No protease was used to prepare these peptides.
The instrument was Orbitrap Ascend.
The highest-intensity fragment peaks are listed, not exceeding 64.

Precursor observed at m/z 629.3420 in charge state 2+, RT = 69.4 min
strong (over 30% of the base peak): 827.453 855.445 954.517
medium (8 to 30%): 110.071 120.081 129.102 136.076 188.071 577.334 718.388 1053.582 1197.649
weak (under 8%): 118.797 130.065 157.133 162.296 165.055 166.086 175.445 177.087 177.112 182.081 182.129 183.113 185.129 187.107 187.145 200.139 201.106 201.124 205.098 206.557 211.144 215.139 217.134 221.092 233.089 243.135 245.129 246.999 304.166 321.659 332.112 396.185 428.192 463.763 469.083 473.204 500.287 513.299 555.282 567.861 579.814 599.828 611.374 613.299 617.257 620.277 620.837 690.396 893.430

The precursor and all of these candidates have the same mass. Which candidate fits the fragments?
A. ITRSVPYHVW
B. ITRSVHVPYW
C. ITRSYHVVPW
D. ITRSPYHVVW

D, which is ITRSPYHVVW. b and y ions matched to peaks: 5 for A, 3 for B, 4 for C and 7 for D.

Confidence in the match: secure
Explained peaks: 205.098 -> y(1); 304.166 -> y(2); 215.139 -> b(2); 718.388 -> b(6); 855.445 -> b(7); 954.517 -> b(8); 1053.582 -> b(9); 187.145 -> a(2); 690.396 -> a(6); 827.453 -> a(7); 110.071 -> imm(H); 136.076 -> imm(Y)